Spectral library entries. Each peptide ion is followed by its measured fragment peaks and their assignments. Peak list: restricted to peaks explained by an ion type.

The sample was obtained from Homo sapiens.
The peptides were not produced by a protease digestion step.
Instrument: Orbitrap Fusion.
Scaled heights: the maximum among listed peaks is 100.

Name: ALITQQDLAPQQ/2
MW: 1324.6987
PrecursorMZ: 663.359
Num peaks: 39
101.071 3 immonium Q
129.066 2 y1-H2O
130.050 7 y1-NH3
147.077 11 y1
157.133 4 a2
185.129 7 b2
198.124 4 int(PQ-CO)
215.139 2 int(IT)
226.119 24 int(PQ)
244.094 1 int(QD)
257.125 8 y2-H2O
258.109 7 y2-NH3
275.136 4 y2
298.213 4 b3
354.178 2 y3-H2O
355.162 14 y3-NH3
372.189 94 y3
381.251 1 b4-H2O
399.262 4 b4
428.215 1 int(QDLA)
443.226 20 y4
473.200 4 int(TQQD)
527.322 2 b5
655.379 7 b6
671.337 7 y6
752.397 2 b7-H2O
770.406 9 b7
799.395 5 y7
865.478 2 b8-H2O
866.462 2 b8-NH3
883.489 22 b8
926.532 1 a9
927.451 4 y8
936.515 7 b9-H2O
937.505 8 b9-NH3
954.526 100 b9
1028.502 10 y9
1179.635 13 b11
1325.709 20 prec
P(correct): 0.99

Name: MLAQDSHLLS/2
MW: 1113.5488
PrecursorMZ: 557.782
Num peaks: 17
86.096 81 immonium L/I
104.053 23 immonium M
110.071 13 immonium H
217.137 78 a2
245.132 27 b2
316.169 7 b3
338.183 7 int(SHL)
340.125 6 int(DSH)
468.181 5 int(QDSH)
671.339 6 y6
783.346 9 b7
799.390 12 y7
870.429 73 y8
896.428 46 b8
981.519 27 a9
983.516 12 y9
1009.510 100 b9
P(correct): 0.99